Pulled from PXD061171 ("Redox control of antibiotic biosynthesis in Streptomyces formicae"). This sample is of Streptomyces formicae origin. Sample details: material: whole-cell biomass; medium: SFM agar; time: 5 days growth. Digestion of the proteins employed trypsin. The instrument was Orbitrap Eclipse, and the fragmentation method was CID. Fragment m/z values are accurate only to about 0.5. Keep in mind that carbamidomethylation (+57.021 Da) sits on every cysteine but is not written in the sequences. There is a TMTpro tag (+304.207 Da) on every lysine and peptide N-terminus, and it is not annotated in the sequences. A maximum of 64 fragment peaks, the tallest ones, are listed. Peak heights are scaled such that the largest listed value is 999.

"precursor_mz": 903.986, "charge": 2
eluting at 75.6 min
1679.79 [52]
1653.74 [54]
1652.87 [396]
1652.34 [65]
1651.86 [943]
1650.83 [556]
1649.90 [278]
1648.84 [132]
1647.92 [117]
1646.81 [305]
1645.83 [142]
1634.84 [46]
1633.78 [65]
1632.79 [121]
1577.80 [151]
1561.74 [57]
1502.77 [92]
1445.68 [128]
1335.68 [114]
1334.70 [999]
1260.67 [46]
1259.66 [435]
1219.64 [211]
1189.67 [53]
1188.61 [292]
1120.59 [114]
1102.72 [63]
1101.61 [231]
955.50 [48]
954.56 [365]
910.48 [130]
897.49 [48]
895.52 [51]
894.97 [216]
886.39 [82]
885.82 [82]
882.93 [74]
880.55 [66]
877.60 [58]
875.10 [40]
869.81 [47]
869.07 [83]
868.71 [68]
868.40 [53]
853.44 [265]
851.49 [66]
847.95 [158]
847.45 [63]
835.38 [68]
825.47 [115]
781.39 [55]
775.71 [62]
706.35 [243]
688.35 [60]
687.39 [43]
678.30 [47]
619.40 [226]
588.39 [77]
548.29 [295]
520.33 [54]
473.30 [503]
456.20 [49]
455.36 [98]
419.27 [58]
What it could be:
#1 GGEASFGPLVDQVAR (99%)
Elemental formula: C73[13C]7H128N20[15N]2O25; Theoretical neutral mass: 1805.9597 Da; Bond coverage: 11 of 14; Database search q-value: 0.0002; From protein: Carrier domain-containing protein (KY5_2298c, A0A291Q723); Organism: Streptomyces formicae; Observed mass: 1805.957 Da; Residues the ladder does not order: G1-G2, P8-L9, Q12-V13
Fragment annotation: b11+ 1334.70; y4+ 473.30; y12+ 1259.66; y9+ 954.56; b3+ 548.29; y11+ 1188.61; b6+ 853.44; b5+ 706.35; y10+ 1101.61; b4+ 619.40; p-H2O++ 894.97; b10+ 1219.64; b7+ 910.48; y14+ or b12-NH3+ 1445.68; b14+ 1632.79; a6+ 825.47; b11+ iso1 1335.68; b9+ 1120.59; y4-H2O+ 455.36; y5+ 588.39; b6-H2O+ 835.38; y8-NH3+ 880.55; b14+ iso1 1633.78; b5-H2O+ 688.35; b2+ 419.27; b13+ 1561.74; a3+ 520.33; y11+ iso1 1189.67; y9+ iso1 955.50; y8+ 897.49; a5+ 678.30; y12+ iso1 1260.67; y6+ 687.39